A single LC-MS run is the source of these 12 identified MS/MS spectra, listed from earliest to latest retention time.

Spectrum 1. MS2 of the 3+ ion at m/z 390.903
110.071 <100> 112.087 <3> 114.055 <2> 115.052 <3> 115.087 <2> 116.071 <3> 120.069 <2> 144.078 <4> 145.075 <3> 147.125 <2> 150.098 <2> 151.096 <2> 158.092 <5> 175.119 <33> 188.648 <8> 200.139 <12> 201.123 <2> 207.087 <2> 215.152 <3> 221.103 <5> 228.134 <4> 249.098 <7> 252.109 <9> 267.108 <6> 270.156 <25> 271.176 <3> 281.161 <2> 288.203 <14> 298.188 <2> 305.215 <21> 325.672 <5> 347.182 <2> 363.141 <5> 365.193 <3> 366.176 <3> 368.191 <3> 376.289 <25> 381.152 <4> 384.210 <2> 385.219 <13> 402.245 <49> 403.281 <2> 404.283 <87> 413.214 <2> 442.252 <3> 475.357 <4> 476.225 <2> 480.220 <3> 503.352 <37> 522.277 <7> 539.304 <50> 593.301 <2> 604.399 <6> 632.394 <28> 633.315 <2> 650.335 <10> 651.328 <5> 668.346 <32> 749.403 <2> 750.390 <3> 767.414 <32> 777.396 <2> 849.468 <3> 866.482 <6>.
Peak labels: {"175.12": "y1", "288.20": "y2", "402.25": "y3", "539.30": "y4", "270.16": "y4^2+", "668.35": "y5", "767.41": "y6", "384.21": "y6^2+", "404.28": "b1", "503.35": "b2", "632.39": "b3", "442.25": "b5^2+", "158.09": "y1-NH3", "271.18": "y2-NH3", "385.22": "y3-NH3", "522.28": "y4-NH3", "650.34": "y5-H2O", "325.67": "y5-H2O^2+", "749.40": "y6-H2O", "750.39": "y6-NH3", "376.29": "a1", "475.36": "a2", "604.40": "a3", "200.14": "internal-NI-CO", "228.13": "internal-NI", "249.10": "internal-EH-H2O", "252.11": "internal-HN", "267.11": "internal-EH", "363.14": "internal-EHN-H2O", "365.19": "internal-HNI", "366.18": "internal-VEH", "381.15": "internal-EHN", "480.22": "internal-VEHN", "110.07": "Imm-H", "112.09": "Imm-R-NH3", "305.22": "whole tag"}
ID: [+304.2071]-VVEHNIR (prob. 99%)
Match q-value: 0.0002
Source protein: 26S proteasome non-ATPase regulatory subunit 12 (PSMD12, O00232)
Species: Homo sapiens
Measured neutral mass: 1169.687 Da

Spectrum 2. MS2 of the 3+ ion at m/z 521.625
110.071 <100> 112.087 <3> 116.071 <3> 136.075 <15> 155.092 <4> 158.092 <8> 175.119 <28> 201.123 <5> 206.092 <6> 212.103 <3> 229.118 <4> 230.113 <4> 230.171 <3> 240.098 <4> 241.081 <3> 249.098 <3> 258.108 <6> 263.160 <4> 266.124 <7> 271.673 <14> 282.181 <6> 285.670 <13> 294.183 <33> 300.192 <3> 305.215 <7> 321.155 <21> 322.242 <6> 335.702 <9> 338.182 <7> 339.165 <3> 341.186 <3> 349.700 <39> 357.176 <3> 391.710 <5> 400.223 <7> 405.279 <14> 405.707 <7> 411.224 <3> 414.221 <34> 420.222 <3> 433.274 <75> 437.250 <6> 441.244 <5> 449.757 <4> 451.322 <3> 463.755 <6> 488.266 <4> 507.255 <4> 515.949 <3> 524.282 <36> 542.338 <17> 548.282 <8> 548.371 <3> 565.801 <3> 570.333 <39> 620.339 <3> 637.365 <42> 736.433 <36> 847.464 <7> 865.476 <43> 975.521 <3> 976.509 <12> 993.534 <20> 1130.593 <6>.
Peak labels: {"175.12": "y1", "338.18": "y2", "437.25": "y3", "524.28": "y4", "637.37": "y5", "736.43": "y6", "865.48": "y7", "993.53": "y8", "1130.59": "y9", "565.80": "y9^2+", "433.27": "b1", "570.33": "b2", "285.67": "b2^2+", "349.70": "b3^2+", "414.22": "b4^2+", "463.76": "b5^2+", "158.09": "y1-NH3", "321.16": "y2-NH3", "420.22": "y3-NH3", "507.26": "y4-NH3", "620.34": "y5-NH3", "847.46": "y7-H2O", "975.52": "y8-H2O", "976.51": "y8-NH3", "488.27": "y8-H2O^2+", "341.19": "b3-NH3^2+", "405.71": "b4-NH3^2+", "405.28": "a1", "542.34": "a2", "515.95": "precursor-NH3^3+", "201.12": "internal-IS", "229.12": "internal-EV", "230.11": "internal-QE-CO", "240.10": "internal-QE-H2O", "258.11": "internal-QE", "266.12": "internal-HQ", "282.18": "internal-VIS-H2O", "300.19": "internal-VIS", "339.17": "internal-QEV-H2O", "357.18": "internal-QEV", "110.07": "Imm-H", "112.09": "Imm-R-NH3", "136.08": "Imm-Y", "305.22": "whole tag"}
ID: [+304.2071]-QHQEVISVYR (prob. 99%)
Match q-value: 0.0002
Source protein: Ankycorbin (RAI14, Q9P0K7)
Species: Homo sapiens
Measured neutral mass: 1561.853 Da

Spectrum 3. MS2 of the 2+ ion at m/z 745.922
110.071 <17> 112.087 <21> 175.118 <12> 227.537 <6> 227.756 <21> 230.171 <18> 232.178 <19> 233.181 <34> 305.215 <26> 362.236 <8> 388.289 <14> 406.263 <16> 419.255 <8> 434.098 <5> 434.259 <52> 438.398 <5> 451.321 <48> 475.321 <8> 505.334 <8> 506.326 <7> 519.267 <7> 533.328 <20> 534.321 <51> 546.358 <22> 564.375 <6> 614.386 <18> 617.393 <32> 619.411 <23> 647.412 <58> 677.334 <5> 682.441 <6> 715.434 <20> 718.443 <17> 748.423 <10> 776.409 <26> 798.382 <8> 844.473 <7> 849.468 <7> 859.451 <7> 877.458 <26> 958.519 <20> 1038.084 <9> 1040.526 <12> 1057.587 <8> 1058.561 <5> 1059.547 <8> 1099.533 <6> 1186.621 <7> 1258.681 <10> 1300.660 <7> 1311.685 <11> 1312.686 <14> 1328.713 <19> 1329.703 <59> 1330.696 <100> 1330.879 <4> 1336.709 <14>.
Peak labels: {"451.32": "y1", "614.39": "y2", "715.43": "y3", "844.47": "y4", "958.52": "y5", "1057.59": "y6", "434.26": "b1", "533.33": "b2", "776.41": "b4", "877.46": "b5", "1040.53": "b6", "859.45": "b5-H2O", "406.26": "a1", "505.33": "a2", "748.42": "a4", "849.47": "a5", "305.22": "whole tag"}
ID: [+304.2071]-EVNETYK[+304.2071] (prob. 99%)
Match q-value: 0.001
Source protein: Protein mono-ADP-ribosyltransferase PARP14 (PARP14, Q460N5)
Species: Homo sapiens
Measured neutral mass: 1489.829 Da

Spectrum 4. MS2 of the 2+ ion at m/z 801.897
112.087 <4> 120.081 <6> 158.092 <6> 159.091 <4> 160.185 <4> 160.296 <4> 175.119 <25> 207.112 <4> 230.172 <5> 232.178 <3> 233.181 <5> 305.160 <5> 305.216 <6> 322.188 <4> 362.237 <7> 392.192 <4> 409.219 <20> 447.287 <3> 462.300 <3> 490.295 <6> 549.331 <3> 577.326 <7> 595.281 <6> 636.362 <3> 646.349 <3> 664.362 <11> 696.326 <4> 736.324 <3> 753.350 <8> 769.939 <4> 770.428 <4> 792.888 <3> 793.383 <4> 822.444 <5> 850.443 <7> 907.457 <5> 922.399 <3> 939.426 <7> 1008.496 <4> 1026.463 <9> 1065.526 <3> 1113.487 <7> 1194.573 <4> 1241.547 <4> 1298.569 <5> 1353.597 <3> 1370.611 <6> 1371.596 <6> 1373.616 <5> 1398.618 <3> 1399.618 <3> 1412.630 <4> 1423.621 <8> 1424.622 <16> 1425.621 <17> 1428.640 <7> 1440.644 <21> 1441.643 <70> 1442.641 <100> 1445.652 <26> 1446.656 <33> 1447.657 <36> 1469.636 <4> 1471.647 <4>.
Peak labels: {"175.12": "y1", "322.19": "y2", "409.22": "y3", "595.28": "y5", "696.33": "y6", "753.35": "y7", "939.43": "y8", "1026.46": "y9", "1113.49": "y10", "1241.55": "y11", "362.24": "b1", "490.30": "b2", "577.33": "b3", "664.36": "b4", "850.44": "b5", "907.46": "b6", "1008.50": "b7", "1065.53": "b8", "1194.57": "b9", "158.09": "y1-NH3", "305.16": "y2-NH3", "392.19": "y3-NH3", "736.32": "y7-NH3", "922.40": "y8-NH3", "646.35": "b4-H2O", "462.30": "a2", "549.33": "a3", "636.36": "a4", "822.44": "a5", "792.89": "precursor-H2O^2+", "793.38": "precursor-NH3^2+", "112.09": "Imm-R-NH3", "120.08": "Imm-F", "159.09": "Imm-W", "305.22": "whole tag"}
ID: [+304.2071]-GQSSWGTGESFR (prob. 99%)
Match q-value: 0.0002
Source protein: Lamin-B2 (LMNB2, Q03252)
Species: Homo sapiens
Measured neutral mass: 1601.779 Da

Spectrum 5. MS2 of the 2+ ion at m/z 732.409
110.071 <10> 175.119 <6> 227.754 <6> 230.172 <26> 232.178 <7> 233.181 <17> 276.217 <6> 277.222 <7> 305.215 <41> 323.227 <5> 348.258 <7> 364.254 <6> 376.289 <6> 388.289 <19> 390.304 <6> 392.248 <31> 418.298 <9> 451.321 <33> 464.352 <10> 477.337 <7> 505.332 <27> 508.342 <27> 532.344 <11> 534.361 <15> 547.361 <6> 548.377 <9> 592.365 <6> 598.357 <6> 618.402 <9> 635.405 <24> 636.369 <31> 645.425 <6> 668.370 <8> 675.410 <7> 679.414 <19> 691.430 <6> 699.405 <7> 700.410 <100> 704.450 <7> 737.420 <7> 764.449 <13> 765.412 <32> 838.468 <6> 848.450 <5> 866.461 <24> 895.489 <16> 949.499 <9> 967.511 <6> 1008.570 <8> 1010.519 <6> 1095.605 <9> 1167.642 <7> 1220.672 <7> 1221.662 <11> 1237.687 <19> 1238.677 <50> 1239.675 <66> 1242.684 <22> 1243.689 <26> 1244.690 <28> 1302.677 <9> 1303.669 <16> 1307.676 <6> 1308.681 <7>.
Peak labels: {"451.32": "y1", "598.36": "y2", "699.41": "y3", "392.25": "b1", "505.33": "b2", "636.37": "b3", "765.41": "b4", "866.46": "b5", "534.36": "y2-CH4SO", "635.41": "y3-CH4SO", "764.45": "y4-CH4SO", "895.49": "y5-CH4SO", "1008.57": "y6-CH4SO", "848.45": "b5-H2O", "949.50": "b6-CH4SO", "364.25": "a1", "477.34": "a2", "737.42": "a4", "838.47": "a5", "700.41": "precursor-CH4SO^2+", "305.22": "whole tag"}
ID: [+304.2071]-SLMETM[+15.9949]K[+304.2071] (prob. 99%)
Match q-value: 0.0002
Measured neutral mass: 1462.803 Da

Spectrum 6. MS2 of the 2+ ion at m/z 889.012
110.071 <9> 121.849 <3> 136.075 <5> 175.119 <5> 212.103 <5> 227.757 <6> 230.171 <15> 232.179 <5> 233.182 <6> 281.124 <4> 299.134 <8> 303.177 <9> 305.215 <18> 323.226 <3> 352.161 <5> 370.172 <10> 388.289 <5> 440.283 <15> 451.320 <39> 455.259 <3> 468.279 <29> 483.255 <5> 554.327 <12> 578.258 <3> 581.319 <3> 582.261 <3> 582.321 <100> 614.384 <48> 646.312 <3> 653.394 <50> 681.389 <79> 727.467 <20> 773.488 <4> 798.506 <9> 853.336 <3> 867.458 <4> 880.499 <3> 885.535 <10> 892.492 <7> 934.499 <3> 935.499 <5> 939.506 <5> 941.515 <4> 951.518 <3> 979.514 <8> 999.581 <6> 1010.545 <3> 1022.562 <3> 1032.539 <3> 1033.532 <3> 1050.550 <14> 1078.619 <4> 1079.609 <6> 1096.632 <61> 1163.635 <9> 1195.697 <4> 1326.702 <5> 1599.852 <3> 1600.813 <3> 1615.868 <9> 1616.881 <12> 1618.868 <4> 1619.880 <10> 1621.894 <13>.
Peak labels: {"451.32": "y1", "614.38": "y2", "727.47": "y3", "798.51": "y4", "885.54": "y5", "999.58": "y6", "1096.63": "y7", "1195.70": "y8", "468.28": "b1", "582.32": "b2", "681.39": "b3", "892.49": "b5", "979.51": "b6", "1050.55": "b7", "1163.64": "b8", "1326.70": "b9", "1078.62": "y7-H2O", "1079.61": "y7-NH3", "1032.54": "b7-H2O", "1033.53": "b7-NH3", "440.28": "a1", "554.33": "a2", "653.39": "a3", "951.52": "a6", "1022.56": "a7", "880.50": "precursor-NH3^2+", "212.10": "internal-PN", "281.12": "internal-PNS-H2O", "299.13": "internal-PNS", "370.17": "internal-PNSA", "483.26": "internal-PNSAI", "136.08": "Imm-Y", "305.22": "whole tag"}
ID: [+304.2071]-YNVPNSAIYK[+304.2071] (prob. 99%)
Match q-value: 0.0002
Source protein: Protein polybromo-1 (PBRM1, Q86U86)
Species: Homo sapiens
Measured neutral mass: 1776.009 Da

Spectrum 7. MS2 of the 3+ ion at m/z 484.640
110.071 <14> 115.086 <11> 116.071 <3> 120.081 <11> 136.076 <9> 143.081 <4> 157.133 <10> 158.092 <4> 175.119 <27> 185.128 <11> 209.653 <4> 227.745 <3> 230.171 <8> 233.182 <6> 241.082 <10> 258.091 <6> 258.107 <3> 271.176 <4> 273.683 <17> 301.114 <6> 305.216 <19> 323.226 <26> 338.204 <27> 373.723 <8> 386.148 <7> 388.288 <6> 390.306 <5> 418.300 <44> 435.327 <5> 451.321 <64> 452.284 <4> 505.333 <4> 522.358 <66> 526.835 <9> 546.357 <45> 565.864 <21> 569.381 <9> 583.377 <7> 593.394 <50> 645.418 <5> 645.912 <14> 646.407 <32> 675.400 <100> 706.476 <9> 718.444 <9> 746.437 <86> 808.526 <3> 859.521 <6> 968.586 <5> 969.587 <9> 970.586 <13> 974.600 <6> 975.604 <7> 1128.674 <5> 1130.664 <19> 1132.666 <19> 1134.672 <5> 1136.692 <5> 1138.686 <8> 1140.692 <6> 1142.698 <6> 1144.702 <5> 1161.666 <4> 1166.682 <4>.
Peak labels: {"451.32": "y1", "522.36": "y2", "593.39": "y3", "706.48": "y4", "418.30": "b1", "546.36": "b2", "675.40": "b3", "746.44": "b4", "859.52": "b5", "505.33": "y2-NH3", "390.31": "a1", "718.44": "a4", "115.09": "internal-AA-CO", "143.08": "internal-AA", "157.13": "internal-AL-CO", "185.13": "internal-AL", "258.11": "internal-QE", "305.22": "whole tag"}
ID: [+304.2071]-LQEALAAK[+304.2071] (prob. 99%)
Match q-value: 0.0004
Source protein: Golgin subfamily A member 3 (GOLGA3, Q08378)
Species: Homo sapiens
Measured neutral mass: 1450.898 Da

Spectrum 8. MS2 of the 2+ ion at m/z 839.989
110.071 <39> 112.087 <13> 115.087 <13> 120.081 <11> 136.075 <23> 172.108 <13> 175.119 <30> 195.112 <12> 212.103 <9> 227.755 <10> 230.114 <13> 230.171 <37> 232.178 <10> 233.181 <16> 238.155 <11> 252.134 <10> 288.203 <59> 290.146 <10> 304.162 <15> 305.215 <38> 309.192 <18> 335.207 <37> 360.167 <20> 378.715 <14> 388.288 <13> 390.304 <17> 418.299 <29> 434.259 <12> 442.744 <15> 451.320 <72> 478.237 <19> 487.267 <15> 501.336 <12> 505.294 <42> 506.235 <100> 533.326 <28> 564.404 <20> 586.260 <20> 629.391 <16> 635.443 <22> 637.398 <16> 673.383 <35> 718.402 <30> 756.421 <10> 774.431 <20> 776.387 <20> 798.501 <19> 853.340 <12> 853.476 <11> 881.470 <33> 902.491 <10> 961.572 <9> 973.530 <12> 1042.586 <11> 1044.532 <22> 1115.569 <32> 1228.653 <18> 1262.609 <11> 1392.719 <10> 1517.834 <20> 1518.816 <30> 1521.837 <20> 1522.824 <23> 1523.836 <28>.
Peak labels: {"451.32": "y1", "564.40": "y2", "635.44": "y3", "798.50": "y4", "961.57": "y5", "418.30": "b1", "533.33": "b2", "718.40": "b4", "881.47": "b5", "1044.53": "b6", "1115.57": "b7", "1228.65": "b8", "390.30": "a1", "853.48": "a5", "136.08": "Imm-Y", "305.22": "whole tag"}
ID: [+304.2071]-LDGQYYAIK[+304.2071] (prob. 99%)
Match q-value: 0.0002
Source protein: Eukaryotic translation initiation factor 2-alpha kinase 1 (EIF2AK1, Q9BQI3)
Species: Homo sapiens
Measured neutral mass: 1677.963 Da

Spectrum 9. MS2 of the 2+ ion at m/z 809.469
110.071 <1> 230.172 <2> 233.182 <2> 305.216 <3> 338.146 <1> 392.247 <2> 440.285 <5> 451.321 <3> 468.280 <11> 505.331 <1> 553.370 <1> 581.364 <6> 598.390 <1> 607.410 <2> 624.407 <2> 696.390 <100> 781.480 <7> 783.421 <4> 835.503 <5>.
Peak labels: {"451.32": "y1", "607.41": "y3", "835.50": "y5", "392.25": "b1", "505.33": "b2", "783.42": "b4", "305.22": "whole tag"}
ID: [+304.2071]-SIYDPMGVK[+304.2071] (prob. 90%)
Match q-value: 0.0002
Source protein: Protein TASOR (TASOR, Q9UK61)
Species: Homo sapiens
Measured neutral mass: 1616.923 Da

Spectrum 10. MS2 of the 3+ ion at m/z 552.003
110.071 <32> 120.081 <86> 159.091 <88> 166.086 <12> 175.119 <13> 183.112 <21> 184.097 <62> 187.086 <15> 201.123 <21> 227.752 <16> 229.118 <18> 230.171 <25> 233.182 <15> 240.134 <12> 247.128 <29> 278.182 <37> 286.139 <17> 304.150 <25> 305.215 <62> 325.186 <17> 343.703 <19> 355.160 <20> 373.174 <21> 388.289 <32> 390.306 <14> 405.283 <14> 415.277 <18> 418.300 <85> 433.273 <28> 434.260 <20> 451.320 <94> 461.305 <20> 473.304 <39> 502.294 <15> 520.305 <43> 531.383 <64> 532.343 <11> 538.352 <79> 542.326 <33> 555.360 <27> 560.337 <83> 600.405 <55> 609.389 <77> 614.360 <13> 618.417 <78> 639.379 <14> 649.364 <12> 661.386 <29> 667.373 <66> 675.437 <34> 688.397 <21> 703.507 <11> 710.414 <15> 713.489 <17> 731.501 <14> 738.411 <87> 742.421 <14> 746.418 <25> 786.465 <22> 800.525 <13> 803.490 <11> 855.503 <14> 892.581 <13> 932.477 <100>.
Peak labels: {"175.12": "y1", "614.36": "y6", "742.42": "y7", "855.50": "y8", "418.30": "b1", "555.36": "b2", "278.18": "b2^2+", "343.70": "b3^2+", "390.31": "a1", "110.07": "Imm-H", "305.22": "whole tag"}
ID: [+304.2071]-LHMLLQTAVPAR (prob. 90%)
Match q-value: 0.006
Source protein: Neurobeachin-like protein 2 (NBEAL2, Q6ZNJ1)
Species: Homo sapiens
Measured neutral mass: 1652.987 Da

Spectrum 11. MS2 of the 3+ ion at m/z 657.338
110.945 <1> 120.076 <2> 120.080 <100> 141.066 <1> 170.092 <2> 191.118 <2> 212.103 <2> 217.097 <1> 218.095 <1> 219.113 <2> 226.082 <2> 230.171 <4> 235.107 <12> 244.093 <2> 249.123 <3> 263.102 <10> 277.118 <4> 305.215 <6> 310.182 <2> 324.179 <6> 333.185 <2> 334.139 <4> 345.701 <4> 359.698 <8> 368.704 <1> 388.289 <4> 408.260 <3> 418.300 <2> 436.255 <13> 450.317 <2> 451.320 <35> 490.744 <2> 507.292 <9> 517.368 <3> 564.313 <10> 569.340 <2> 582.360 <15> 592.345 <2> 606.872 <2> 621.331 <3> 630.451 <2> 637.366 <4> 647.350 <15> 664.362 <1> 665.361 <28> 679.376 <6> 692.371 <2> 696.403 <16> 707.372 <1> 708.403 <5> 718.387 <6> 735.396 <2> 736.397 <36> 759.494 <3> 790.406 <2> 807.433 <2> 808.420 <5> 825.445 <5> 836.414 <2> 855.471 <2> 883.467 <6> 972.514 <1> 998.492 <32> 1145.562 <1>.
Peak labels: {"451.32": "y1", "582.36": "y2", "696.40": "y3", "825.45": "y4", "972.51": "y5", "436.26": "b1", "507.29": "b2", "564.31": "b3", "665.36": "b4", "736.40": "b5", "883.47": "b6", "998.49": "b7", "1145.56": "b8", "679.38": "y3-NH3", "807.43": "y4-H2O", "808.42": "y4-NH3", "647.35": "b4-H2O", "718.39": "b5-H2O", "408.26": "a1", "637.37": "a4", "708.40": "a5", "855.47": "a6", "191.12": "internal-AF-CO", "219.11": "internal-AF", "226.08": "internal-EN-H2O", "235.11": "internal-FD-CO", "244.09": "internal-EN", "249.12": "internal-FE-CO", "263.10": "internal-FD", "277.12": "internal-FE", "334.14": "internal-AFD", "120.08": "Imm-F", "305.22": "whole tag"}
ID: [+304.2071]-MAGTAFDFENMK[+304.2071] (prob. 99%)
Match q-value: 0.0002
Source protein: Rab GDP dissociation inhibitor alpha (GDI1, P31150)
Species: Homo sapiens
Measured neutral mass: 1968.992 Da

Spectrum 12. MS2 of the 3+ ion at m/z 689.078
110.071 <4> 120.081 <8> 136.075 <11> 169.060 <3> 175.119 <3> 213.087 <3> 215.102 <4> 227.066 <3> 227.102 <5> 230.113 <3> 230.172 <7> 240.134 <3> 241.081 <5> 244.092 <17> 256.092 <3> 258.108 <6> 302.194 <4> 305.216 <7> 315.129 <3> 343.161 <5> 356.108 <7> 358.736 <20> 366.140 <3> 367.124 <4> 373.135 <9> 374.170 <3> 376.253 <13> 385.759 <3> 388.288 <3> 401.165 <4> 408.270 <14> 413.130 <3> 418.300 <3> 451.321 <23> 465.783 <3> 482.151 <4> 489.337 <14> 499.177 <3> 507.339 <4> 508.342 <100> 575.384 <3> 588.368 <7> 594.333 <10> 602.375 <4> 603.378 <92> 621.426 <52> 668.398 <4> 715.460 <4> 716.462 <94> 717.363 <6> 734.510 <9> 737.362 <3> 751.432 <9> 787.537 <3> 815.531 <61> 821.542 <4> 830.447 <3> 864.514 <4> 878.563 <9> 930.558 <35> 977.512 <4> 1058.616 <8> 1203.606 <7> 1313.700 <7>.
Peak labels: {"451.32": "y1", "508.34": "y2", "621.43": "y3", "734.51": "y4", "821.54": "y5", "878.56": "y6", "376.25": "b1", "489.34": "b2", "603.38": "b3", "716.46": "b4", "815.53": "b5", "930.56": "b6", "1058.62": "b7", "1313.70": "b10-H2O", "575.38": "a3", "787.54": "a5", "215.10": "internal-VD", "230.11": "internal-QE-CO", "244.09": "internal-DQ", "258.11": "internal-QE", "315.13": "internal-QEG", "343.16": "internal-VDQ", "373.14": "internal-DQE", "305.22": "whole tag"}
ID: [+304.2071]-ALNIVDQEGSLLGK[+304.2071] (prob. 99%)
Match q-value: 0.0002
Source protein: SURP and G-patch domain-containing protein 2 (SUGP2, Q8IX01)
Species: Homo sapiens
Measured neutral mass: 2064.212 Da

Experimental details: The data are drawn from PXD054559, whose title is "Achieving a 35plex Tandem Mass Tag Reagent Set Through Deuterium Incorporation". The sample is from Homo sapiens. Enzyme used for proteolysis: trypsin. Fragmentation mode: HCD.